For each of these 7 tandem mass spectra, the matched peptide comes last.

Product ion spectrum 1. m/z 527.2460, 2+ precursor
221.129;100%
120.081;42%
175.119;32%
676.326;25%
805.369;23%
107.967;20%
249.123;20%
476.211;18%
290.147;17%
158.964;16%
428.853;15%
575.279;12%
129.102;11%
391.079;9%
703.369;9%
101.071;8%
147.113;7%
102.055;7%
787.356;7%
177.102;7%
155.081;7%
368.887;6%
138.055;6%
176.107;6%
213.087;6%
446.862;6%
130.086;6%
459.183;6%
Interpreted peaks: 102.055 is Imm-E | 120.081 is Imm-F | 175.119 is y1 | 221.129 is a2 | 249.123 is b2 | 290.147 is y2 | 459.183 is y4-NH3 | 476.211 is y4 | 575.279 is y5 | 676.326 is y6 | 787.356 is y7-H2O | 805.369 is y7
Peptide: TFETVGQ[Deamidated]DR
Confidence: probable, 95%
Formula: C44H68N12O18
Theoretical neutral mass: 1052.4775 Da

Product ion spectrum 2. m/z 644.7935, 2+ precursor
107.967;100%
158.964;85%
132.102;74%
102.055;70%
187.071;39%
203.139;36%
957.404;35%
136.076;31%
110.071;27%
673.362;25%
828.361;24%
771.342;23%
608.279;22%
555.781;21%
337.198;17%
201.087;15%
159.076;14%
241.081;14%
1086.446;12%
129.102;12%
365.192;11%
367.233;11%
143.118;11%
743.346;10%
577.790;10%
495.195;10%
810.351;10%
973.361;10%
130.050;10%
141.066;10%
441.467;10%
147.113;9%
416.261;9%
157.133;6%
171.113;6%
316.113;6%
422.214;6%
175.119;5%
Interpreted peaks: 102.055 is Imm-E | 110.071 is Imm-H | 132.102 is y1 | 136.076 is Imm-Y | 143.118 is a2 | 171.113 is b2 | 203.139 is y2 | 316.113 is int. GEE | 337.198 is a4 | 365.192 is b4 | 422.214 is b5 | 608.279 is b7 | 743.346 is a8 | 771.342 is b8 | 810.351 is y7 | 828.361 is b9 | 957.404 is b10 | 1086.446 is b11
Peptide: IGGHGGEYGEEAL
Confidence: confident, 99%
Formula: C55H81N15O21
Theoretical neutral mass: 1287.5731 Da

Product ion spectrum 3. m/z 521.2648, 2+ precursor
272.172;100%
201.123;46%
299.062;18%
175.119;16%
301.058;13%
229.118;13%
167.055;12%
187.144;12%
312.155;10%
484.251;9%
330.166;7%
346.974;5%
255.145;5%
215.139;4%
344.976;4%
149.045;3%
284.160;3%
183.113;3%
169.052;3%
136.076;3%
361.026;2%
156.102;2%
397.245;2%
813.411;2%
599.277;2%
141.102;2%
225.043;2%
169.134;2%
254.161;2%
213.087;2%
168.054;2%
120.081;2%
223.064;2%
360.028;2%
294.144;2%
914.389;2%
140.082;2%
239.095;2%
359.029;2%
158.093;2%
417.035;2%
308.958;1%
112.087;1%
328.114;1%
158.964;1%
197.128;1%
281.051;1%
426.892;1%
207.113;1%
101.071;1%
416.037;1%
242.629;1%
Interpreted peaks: 112.087 is Imm-R-NH3 | 158.093 is y1-NH3 | 175.119 is y1 | 187.144 is int. LT-CO | 197.128 is int. LT-H2O | 201.123 is a2 | 213.087 is int. N[Deamidated]P | 215.139 is int. LT | 229.118 is b2 | 242.629 is y4²⁺ | 254.161 is y2-H2O | 255.145 is y2-NH3 | 272.172 is y2 | 312.155 is b3-H2O | 328.114 is int. N[Deamidated]PD | 330.166 is b3 | 484.251 is y4 | 599.277 is y5 | 813.411 is y7
Peptide: DLTLN[Deamidated]PDPR
Confidence: confident, 99%
Formula: C44H72N12O17
Theoretical neutral mass: 1040.5138 Da

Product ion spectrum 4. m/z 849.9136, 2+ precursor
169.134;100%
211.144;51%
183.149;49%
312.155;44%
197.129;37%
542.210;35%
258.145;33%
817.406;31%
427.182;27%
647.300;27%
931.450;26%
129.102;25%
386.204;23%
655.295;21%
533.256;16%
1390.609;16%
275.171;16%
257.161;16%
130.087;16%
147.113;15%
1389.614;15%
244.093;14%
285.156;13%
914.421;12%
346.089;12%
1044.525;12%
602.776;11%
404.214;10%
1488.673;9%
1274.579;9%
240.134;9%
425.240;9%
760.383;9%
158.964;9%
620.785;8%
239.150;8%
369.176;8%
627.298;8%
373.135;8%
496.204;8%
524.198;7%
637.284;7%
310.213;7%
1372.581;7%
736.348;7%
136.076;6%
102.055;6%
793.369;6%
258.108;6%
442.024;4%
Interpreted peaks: 102.055 is Imm-E | 129.102 is y1-H2O | 130.087 is y1-NH3 | 147.113 is y1 | 169.134 is int. PV-CO | 183.149 is a2 | 197.129 is int. PV | 211.144 is b2 | 244.093 is int. NE | 257.161 is y2-H2O | 258.108 is int. EQ | 258.145 is y2-NH3 | 275.171 is y2 | 285.156 is int. ING | 310.213 is b3 | 312.155 is int. PVD | 346.089 is int. DDD | 373.135 is int. NEE | 386.204 is y3-H2O | 404.214 is y3 | 425.240 is b4 | 427.182 is int. PVDD | 533.256 is y4 | 542.210 is int. PVDDD | 627.298 is a6 | 637.284 is b6-H2O | 647.300 is y5 | 655.295 is b6 | 760.383 is y6 | 793.369 is y14²⁺ | 817.406 is y7 | 914.421 is y8-NH3 | 931.450 is y8 | 1044.525 is y9 | 1274.579 is y11 | 1372.581 is y12-NH3 | 1389.614 is y12 | 1390.609 is y12 iso1 | 1488.673 is y13
Peptide: LPVDDDINGLNEEQK
Confidence: confident, 99%
Formula: C71H115N19O29
Theoretical neutral mass: 1697.8108 Da

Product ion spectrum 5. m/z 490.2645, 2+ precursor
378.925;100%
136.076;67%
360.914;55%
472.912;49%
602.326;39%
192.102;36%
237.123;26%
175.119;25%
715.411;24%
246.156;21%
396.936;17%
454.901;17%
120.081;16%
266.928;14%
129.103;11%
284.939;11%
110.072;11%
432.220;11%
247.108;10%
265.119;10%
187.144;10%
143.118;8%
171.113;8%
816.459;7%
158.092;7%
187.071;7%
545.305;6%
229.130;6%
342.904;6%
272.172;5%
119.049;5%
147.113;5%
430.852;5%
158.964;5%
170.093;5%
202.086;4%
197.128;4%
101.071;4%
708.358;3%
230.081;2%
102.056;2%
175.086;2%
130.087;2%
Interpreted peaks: 136.076 is Imm-Y | 158.092 is y1-NH3 | 175.119 is y1 | 229.130 is y2-NH3 | 237.123 is a2 | 246.156 is y2 | 247.108 is b2-H2O | 265.119 is b2 | 432.220 is y4 | 545.305 is y5 | 602.326 is y6 | 715.411 is y7 | 816.459 is y8
Peptide: YTIGLGQ[Deamidated]AR
Confidence: confident, 98%
Formula: C43H70N12O14
Theoretical neutral mass: 978.5134 Da

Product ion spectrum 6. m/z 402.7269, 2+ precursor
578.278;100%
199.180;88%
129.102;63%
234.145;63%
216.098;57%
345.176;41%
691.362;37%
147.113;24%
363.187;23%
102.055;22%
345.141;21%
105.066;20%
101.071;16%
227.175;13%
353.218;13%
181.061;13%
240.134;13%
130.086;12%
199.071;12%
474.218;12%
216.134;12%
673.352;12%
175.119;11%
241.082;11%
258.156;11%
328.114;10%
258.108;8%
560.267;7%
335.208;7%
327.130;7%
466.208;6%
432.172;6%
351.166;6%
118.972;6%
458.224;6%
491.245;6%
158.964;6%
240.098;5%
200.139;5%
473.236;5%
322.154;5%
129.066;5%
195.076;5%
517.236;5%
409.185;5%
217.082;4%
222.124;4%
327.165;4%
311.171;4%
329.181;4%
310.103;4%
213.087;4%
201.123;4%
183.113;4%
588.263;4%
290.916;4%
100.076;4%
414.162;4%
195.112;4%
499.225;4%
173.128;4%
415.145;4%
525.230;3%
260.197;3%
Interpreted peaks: 101.071 is Imm-Q | 102.055 is Imm-E | 129.102 is y1-H2O | 130.086 is y1-NH3 | 147.113 is y1 | 173.128 is int. LS-CO | 183.113 is int. LS-H2O | 199.071 is int. ES-H2O | 199.180 is a2 | 201.123 is int. LS | 216.098 is int. SQ | 216.134 is y2-H2O | 217.082 is int. ES | 227.175 is b2 | 234.145 is y2 | 240.098 is int. QE-H2O | 258.108 is int. QE | 311.171 is int. LSQ-H2O | 327.130 is int. SQE-H2O | 329.181 is int. LSQ | 345.141 is int. SQE | 345.176 is y3-H2O | 363.187 is y3 | 432.172 is int. SQES | 458.224 is int. LSQE | 473.236 is y4-H2O | 474.218 is y4-NH3 | 491.245 is y4 | 560.267 is y5-H2O | 578.278 is y5 | 673.352 is y6-H2O | 691.362 is y6
Peptide: ILSQESK
Confidence: confident, 99%
Formula: C34H61N9O13
Theoretical neutral mass: 803.4389 Da

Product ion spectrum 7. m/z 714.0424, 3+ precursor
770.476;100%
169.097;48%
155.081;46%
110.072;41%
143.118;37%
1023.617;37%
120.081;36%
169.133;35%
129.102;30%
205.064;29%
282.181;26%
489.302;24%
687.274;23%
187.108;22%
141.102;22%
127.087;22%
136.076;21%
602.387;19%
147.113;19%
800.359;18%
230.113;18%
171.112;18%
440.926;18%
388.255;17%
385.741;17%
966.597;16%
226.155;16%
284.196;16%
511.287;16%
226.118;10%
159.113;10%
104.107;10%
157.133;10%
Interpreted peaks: 127.087 is int. GP-CO | 129.102 is y1-H2O | 143.118 is int. GI-CO | 147.113 is y1 | 155.081 is int. GP | 159.113 is a2 | 169.097 is b2-H2O | 171.112 is int. GI | 187.108 is b2 | 205.064 is int. M[Oxidation]G | 226.118 is b3-H2O | 230.113 is int. TGA | 282.181 is int. PAI | 385.741 is y8²⁺ | 388.255 is y4 | 489.302 is y5 | 511.287 is int. PAITGA | 602.387 is y6 | 687.274 is b7 | 770.476 is y8 | 800.359 is b8 | 966.597 is y10 | 1023.617 is y11
Peptide: VSGC[Carbamidomethyl]DPAIM[Oxidation]GIGPVPAITGALK
Confidence: probable, 90%
Formula: C93H158N24O29S2
Theoretical neutral mass: 2139.1068 Da

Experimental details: Sample from Rattus norvegicus. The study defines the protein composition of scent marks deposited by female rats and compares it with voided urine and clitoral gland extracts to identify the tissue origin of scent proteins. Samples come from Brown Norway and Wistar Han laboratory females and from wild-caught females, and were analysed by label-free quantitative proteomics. Scent marks, urine or clitoral gland extracts diluted in 25 mM ammonium bicarbonate, in-solution trypsin digestion; nanoLC C18 (50 cm) 3-40% acetonitrile gradient, Q Exactive or Q Exactive HF, DDA top-10 HCD, label-free quantification. enzyme=trypsin.